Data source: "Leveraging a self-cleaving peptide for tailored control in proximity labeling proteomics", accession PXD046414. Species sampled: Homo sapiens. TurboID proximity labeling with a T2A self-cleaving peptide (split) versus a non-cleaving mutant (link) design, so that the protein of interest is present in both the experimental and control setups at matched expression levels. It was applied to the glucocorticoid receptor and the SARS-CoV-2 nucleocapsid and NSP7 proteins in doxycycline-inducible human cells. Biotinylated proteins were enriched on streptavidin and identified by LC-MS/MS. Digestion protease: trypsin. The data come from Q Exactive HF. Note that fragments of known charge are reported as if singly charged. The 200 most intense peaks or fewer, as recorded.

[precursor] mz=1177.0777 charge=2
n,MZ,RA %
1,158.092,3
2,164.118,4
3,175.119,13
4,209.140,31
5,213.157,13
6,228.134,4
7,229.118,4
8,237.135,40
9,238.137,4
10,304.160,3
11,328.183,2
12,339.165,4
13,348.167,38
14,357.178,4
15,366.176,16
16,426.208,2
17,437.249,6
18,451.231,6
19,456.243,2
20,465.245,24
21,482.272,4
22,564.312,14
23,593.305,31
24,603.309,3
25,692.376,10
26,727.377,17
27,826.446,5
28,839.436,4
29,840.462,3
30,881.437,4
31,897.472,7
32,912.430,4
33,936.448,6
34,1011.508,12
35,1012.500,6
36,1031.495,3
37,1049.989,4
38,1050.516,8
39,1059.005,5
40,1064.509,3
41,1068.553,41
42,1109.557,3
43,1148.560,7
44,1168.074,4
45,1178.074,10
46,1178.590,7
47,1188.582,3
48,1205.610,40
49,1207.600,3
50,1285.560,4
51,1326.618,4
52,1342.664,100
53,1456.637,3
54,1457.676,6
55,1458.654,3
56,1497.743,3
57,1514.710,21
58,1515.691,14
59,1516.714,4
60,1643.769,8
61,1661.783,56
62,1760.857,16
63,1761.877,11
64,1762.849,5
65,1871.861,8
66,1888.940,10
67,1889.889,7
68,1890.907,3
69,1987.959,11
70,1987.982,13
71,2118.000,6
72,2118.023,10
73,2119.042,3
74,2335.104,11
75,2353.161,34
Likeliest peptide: HVEVQVFGDHHGNAVYLFER
Confidence: near certain
Other possibilities: none
Modified residues: none
Calculated monoisotopic mass: 2352.1400 Da
Error: +0.4 ppm
Matched intensity: 80%
From protein: Methylcrotonoyl-CoA carboxylase subunit alpha, mitochondrial (MCCC1, Q96RQ3)
Residues: 255-274
Taxon: Homo sapiens
Peak labels: 158.092 is y1-NH3 | 175.119 is y1 | 209.140 is a2 | 228.134 is int. VQ | 229.118 is int. VE | 237.135 is b2 | 238.137 is b2 iso1 | 304.160 is y2 | 339.165 is int. EVQ-H2O | 348.167 is b3-H2O | 357.178 is int. EVQ | 366.176 is b3 | 437.249 is a4 | 451.231 is y3 | 456.243 is int. VEVQ | 465.245 is b4 | 564.312 is y4 | 593.305 is b5 | 603.309 is y10^2 | 692.376 is b6 | 727.377 is y5 | 826.446 is y6 | 839.436 is b7 | 897.472 is y7 | 936.448 is y16-NH3^2 | 1011.508 is b9 | 1049.989 is y18-H2O^2 | 1050.516 is y9-H2O | 1059.005 is y18^2 | 1068.553 is y9 | 1148.560 is b10 | 1168.074 is prec-H2O^2 | 1188.582 is y10-NH3 | 1205.610 is y10 | 1342.664 is y11 | 1457.676 is y12 | 1514.710 is y13 | 1643.769 is y14-H2O | 1661.783 is y14 | 1760.857 is y15 | 1871.861 is y16-NH3 | 1888.940 is y16 | 1987.982 is y17 | 2353.161 is prec